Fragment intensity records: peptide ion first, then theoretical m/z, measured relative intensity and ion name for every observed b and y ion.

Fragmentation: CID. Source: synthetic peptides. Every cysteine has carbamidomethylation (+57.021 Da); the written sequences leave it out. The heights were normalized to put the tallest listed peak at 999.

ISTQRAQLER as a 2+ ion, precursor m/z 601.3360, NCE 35
[175.1190,228] (y1) | [201.1234,32] (b2) | [302.1711,3] (b3) | [304.1616,102] (y2) |
[329.1876,4] (b6++) | [386.7249,46] (y6++) | [393.2169,22] (b7++) | [417.2456,116] (y3) |
[430.2296,14] (b4) | [449.7589,28] (b8++) | [450.7541,54] (y7++) | [501.2780,159] (y8++) |
[514.2802,19] (b9++) | [544.7940,270] (y9++) | [545.3042,270] (y4) | [586.3307,335] (b5) |
[616.3413,442] (y5) | [657.3679,76] (b6) | [772.4424,11] (y6) | [785.4265,211] (b7) |
[898.5105,199] (b8) | [900.5010,8] (y7) | [1001.5486,7] (y8) | [1027.5531,999] (b9)

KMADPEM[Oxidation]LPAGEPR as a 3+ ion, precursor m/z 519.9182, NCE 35
[166.0936,1] (b3++) | [175.1190,11] (y1) | [201.1108,4] (y3++) | [223.6070,1] (b4++) |
[260.1427,2] (b2) | [265.1401,1] (y5++) | [272.1334,93] (b5++) | [272.1717,93] (y2) |
[313.6665,655] (y6++) | [331.1798,16] (b3) | [336.6547,4] (b6++) | [370.2085,76] (y7++) |
[401.2143,16] (y3) | [410.1724,178] (b7++) | [446.2068,63] (b4) | [458.2358,155] (y4) |
[466.7144,999] (b8++) | [508.2475,30] (y9++) | [515.2408,3] (b9++) | [529.2729,89] (y5) |
[543.2595,21] (b5) | [550.7594,139] (b10++) | [556.7739,27] (y10++) | [579.2701,22] (b11++) |
[614.2874,16] (y11++) | [626.3256,861] (y6) | [643.7914,70] (b12++) | [649.8059,14] (y12++) |
[672.3021,28] (b6) | [692.3178,8] (b13++) | [715.3262,19] (y13++) | [739.4097,40] (y7) |
[819.3375,133] (b7) | [886.4451,4] (y8) | [932.4216,254] (b8) | [1015.4877,1] (y9) |
[1029.4744,1] (b9)

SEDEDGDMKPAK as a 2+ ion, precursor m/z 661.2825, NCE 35
[217.0819,113] (b2) | [218.1499,37] (y2) | [315.2027,649] (y3) | [332.1089,205] (b3) |
[345.1862,2] (y6++) | [373.6969,27] (y7++) | [431.2104,52] (y8++) | [443.2976,201] (y4) |
[461.1514,84] (b4) | [495.7317,211] (y9++) | [504.1848,16] (b9++) | [552.7111,7] (b10++) |
[553.2451,999] (y10++) | [574.3381,736] (y5) | [576.1784,303] (b5) | [588.2297,11] (b11++) |
[617.7664,79] (y11++) | [633.1998,33] (b6) | [689.3651,87] (y6) | [746.3865,802] (y7) |
[748.2268,436] (b7) | [861.4135,717] (y8) | [879.2673,276] (b8) | [990.4561,266] (y9) |
[1007.3622,192] (b9) | [1104.4150,31] (b10) | [1105.4830,501] (y10) | [1175.4521,162] (b11) |
[1234.5256,4] (y11)

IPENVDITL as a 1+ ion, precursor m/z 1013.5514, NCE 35
[340.1867,19] (b3) | [346.2336,2] (y3) | [454.2296,61] (b4) | [461.2606,5] (y4) |
[553.2980,282] (b5) | [560.3290,4] (y5) | [668.3250,999] (b6) | [674.3719,15] (y6) |
[781.4091,831] (b7) | [803.4146,11] (y7) | [882.4567,284] (b8) | [900.4673,220] (y8)

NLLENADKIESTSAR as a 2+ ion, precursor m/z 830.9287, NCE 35
[246.1561,17] (y2) | [333.1881,104] (y3) | [341.2183,262] (b3) | [382.2009,12] (y7++) |
[434.2358,83] (y4) | [446.2484,28] (y8++) | [470.2609,85] (b4) | [506.2771,35] (b9++) |
[521.2678,565] (y5) | [539.2804,35] (y10++) | [584.3038,77] (b5) | [596.3018,307] (y11++) |
[614.3144,46] (b11++) | [650.3104,805] (y6) | [655.3409,161] (b6) | [660.8231,291] (y12++) |
[708.3542,129] (b13++) | [717.3652,997] (y13++) | [763.3945,803] (y7) | [770.3679,239] (b7) |
[773.9072,268] (y14++) | [891.4894,999] (y8) | [898.4629,87] (b8) | [1006.5164,708] (y9) |
[1011.5469,269] (b9) | [1077.5535,459] (y10) | [1140.5895,287] (b10) | [1191.5964,777] (y11) |
[1227.6216,55] (b11) | [1320.6390,700] (y12) | [1328.6692,42] (b12) | [1415.7013,27] (b13) |
[1433.7230,205] (y13) | [1486.7384,75] (b14)

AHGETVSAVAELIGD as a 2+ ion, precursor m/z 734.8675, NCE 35
[209.1033,3] (b2) | [266.1248,5] (b3) | [304.1503,42] (y3) | [377.1799,15] (b8++) |
[395.1674,24] (b4) | [417.2344,69] (y4) | [426.7141,19] (b9++) | [462.2327,42] (b10++) |
[496.2150,33] (b5) | [526.7540,154] (b11++) | [546.2770,144] (y5) | [583.2960,416] (b12++) |
[595.2834,150] (b6) | [617.3141,299] (y6) | [639.8381,539] (b13++) | [668.3488,999] (b14++) |
[682.3155,115] (b7) | [699.3490,210] (y14++) | [716.3825,741] (y7) | [753.3526,82] (b8) |
[787.4196,73] (y8) | [852.4210,336] (b9) | [874.4517,93] (y9) | [923.4581,124] (b10) |
[973.5201,31] (y10) | [1052.5007,144] (b11) | [1074.5677,50] (y11) | [1165.5848,204] (b12) |
[1203.6104,14] (y12) | [1260.6318,5] (y13) | [1335.6903,6] (b14) | [1397.6907,2] (y14)

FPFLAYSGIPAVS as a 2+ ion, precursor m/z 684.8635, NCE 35
[205.1183,22] (y2) | [245.1284,3] (b2) | [276.1554,5] (y3) | [373.2082,482] (y4) |
[392.1969,3] (b3) | [486.2922,6] (y5) | [505.2809,14] (b4) | [543.3137,20] (y6) |
[576.3181,64] (b5) | [630.3457,66] (y7) | [739.3813,62] (b6) | [793.4091,34] (y8) |
[826.4134,13] (b7) | [864.4462,6] (y9) | [883.4349,14] (b8) | [977.5302,11] (y10) |
[996.5189,999] (b9) | [1093.5717,15] (b10) | [1164.6088,253] (b11) | [1221.6514,5] (y12) |
[1263.6772,5] (b12)

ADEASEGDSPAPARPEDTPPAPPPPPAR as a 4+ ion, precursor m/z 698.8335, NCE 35
[220.6344,7] (y4++) | [269.1608,51] (y5++) | [316.1139,16] (b3) | [317.6872,67] (y6++) |
[343.2088,11] (y3) | [366.2136,999] (y7++) | [387.1510,25] (b4) | [401.7321,1] (y8++) |
[440.2616,35] (y4) | [450.2585,11] (y9++) | [474.1831,10] (b5) | [532.2827,3] (y15+++) |
[537.3143,130] (y5) | [549.3087,2] (y11++) | [555.9617,5] (y16+++) | [588.3127,4] (y17+++) |
[603.2256,35] (b6) | [606.8222,2] (y12++) | [634.3671,150] (y6) | [644.3427,15] (y19+++) |
[660.2471,17] (b7) | [671.3435,11] (y13++) | [673.3533,15] (y20+++) | [677.7971,22] (b14++) |
[711.6956,4] (y21+++) | [719.8699,5] (y14++) | [726.3235,7] (b15++) | [730.7028,3] (y22+++) |
[731.4199,110] (y7) | [775.2740,19] (b8) | [797.9205,19] (y15++) | [802.4570,10] (y8) |
[802.7277,10] (y24+++) | [826.4067,4] (y25+++) | [833.4390,1] (y16++) | [848.3583,3] (b17++) |
[862.3061,21] (b9) | [869.4209,3] (y26+++) | [898.8821,3] (b18++) | [899.5098,16] (y9) |
[917.4839,3] (y18++) | [947.4085,15] (b19++) | [959.3589,3] (b10) | [966.0103,1] (y19++) |
[996.5625,1] (y10) | [1009.5264,5] (y20++) | [1030.3960,16] (b11) | [1031.4534,49] (b21++) |
[1067.0398,5] (y21++) | [1095.5505,1] (y22++) | [1097.6102,5] (y11) | [1127.4487,1] (b12) |
[1128.5062,1] (b23++) | [1177.0326,1] (b24++) | [1198.4858,5] (b13) | [1203.5879,1] (y24++) |
[1225.5590,1] (b25++) | [1354.5869,1] (b14)

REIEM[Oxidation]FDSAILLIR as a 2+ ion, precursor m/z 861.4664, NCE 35
[286.1510,14] (b2) | [288.2030,18] (y2) | [393.2658,4] (y7++) | [399.2350,27] (b3) |
[401.2871,23] (y3) | [469.2078,11] (b7++) | [512.7239,29] (b8++) | [514.3712,36] (y4) |
[524.3135,8] (y9++) | [528.2776,185] (b4) | [548.2424,26] (b9++) | [604.7844,46] (b10++) |
[627.4552,17] (y5) | [661.3265,46] (b11++) | [662.3525,12] (y11++) | [675.3130,20] (b5) |
[698.4923,40] (y6) | [717.8685,43] (b12++) | [718.8945,52] (y12++) | [774.4105,30] (b13++) |
[785.5244,999] (y7) | [822.3815,71] (b6) | [900.5513,49] (y8) | [937.4084,455] (b7) |
[1024.4404,14] (b8) | [1047.6198,54] (y9) | [1095.4775,57] (b9) | [1194.6552,123] (y10) |
[1208.5616,82] (b10) | [1321.6456,51] (b11) | [1323.6978,15] (y11) | [1434.7297,54] (b12) |
[1436.7817,24] (y12) | [1547.8138,107] (b13) | [1565.8243,27] (y13)

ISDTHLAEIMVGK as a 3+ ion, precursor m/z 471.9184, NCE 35
[147.1128,3] (y1) | [152.1050,13] (y3++) | [201.1234,41] (b2) | [204.1343,8] (y2) |
[217.6252,3] (y4++) | [274.1673,8] (y5++) | [277.6321,6] (b5++) | [303.2027,11] (y3) |
[316.1503,7] (b3) | [334.1741,16] (b6++) | [338.6885,4] (y6++) | [369.6927,9] (b7++) |
[374.2071,4] (y7++) | [417.1980,5] (b4) | [430.7491,13] (y8++) | [434.2140,37] (b8++) |
[434.2432,37] (y4) | [490.7560,4] (b9++) | [499.2786,22] (y9++) | [547.3272,21] (y5) |
[549.8024,80] (y10++) | [554.2569,28] (b5) | [556.2762,8] (b10++) | [607.3159,500] (y11++) |
[634.3212,3] (b12++) | [650.8319,999] (y12++) | [667.3409,6] (b6) | [676.3698,30] (y6) |
[738.3781,4] (b7) | [747.4069,40] (y7) | [860.4910,12] (y8) | [867.4207,11] (b8) |
[980.5048,4] (b9) | [997.5499,1] (y9) | [1098.5975,2] (y10) | [1111.5452,1] (b10)